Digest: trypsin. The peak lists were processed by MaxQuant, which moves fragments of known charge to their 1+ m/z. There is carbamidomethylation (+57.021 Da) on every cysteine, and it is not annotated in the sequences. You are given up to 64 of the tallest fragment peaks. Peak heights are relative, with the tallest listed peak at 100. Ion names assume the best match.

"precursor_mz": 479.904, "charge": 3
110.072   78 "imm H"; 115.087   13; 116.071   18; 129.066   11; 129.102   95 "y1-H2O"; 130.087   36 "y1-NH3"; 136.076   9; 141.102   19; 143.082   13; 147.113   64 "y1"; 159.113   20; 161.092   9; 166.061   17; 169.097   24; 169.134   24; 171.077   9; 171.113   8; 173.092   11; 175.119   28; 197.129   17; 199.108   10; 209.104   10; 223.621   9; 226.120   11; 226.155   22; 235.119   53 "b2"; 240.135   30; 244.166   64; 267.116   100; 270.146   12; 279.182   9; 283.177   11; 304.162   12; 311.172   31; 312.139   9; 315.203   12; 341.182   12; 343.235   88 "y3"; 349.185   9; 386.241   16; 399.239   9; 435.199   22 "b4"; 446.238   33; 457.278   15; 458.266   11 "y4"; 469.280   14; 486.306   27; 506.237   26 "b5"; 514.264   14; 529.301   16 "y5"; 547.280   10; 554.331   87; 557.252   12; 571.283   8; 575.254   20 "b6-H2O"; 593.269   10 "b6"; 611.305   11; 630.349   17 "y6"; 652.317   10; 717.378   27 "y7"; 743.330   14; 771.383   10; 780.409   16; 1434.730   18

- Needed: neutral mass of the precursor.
  Take the m/z, subtract 1.00728, multiply what remains by 3, and you get 1436.690 Da.

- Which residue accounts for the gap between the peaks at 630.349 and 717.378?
  Peak-to-peak difference 87.029; matches serine (S), residue mass 87.032.

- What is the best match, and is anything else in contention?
  1. PHAEASQSTADPVK (98%)

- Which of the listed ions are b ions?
  b2, b4, b5 and b6.

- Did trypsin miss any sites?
  None were missed.